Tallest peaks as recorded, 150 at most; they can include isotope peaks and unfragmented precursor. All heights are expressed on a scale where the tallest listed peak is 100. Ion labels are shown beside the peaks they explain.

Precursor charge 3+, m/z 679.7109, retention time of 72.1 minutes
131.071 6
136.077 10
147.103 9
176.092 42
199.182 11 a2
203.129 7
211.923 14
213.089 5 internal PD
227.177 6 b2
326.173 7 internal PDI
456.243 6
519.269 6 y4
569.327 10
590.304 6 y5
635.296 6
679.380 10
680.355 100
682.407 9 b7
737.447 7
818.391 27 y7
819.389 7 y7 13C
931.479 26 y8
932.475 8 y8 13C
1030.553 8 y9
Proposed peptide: LILADGVPDIVINNAGWTR
P(correct): 90%
Theoretical neutral mass: 2036.1055 Da
Error: +2.6 ppm
Share of listed intensity explained: 36%
Cleavages seen: 7 of 18
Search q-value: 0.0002
Protein match: Oxidoreductase, short-chain dehydrogenase/reductase family (BruAb2_0486, Q578M6)
Neutral mass: 2036.111 Da
Residues the ladder does not order: L3-V7, P8-I10, G16-R19

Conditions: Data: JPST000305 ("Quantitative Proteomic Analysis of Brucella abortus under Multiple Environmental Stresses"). The biological source of the sample is Brucella abortus. Experimental condition: strain: 104-M; material: cells. Proteolysis: trypsin. The experiment used Q Exactive as its mass spectrometer.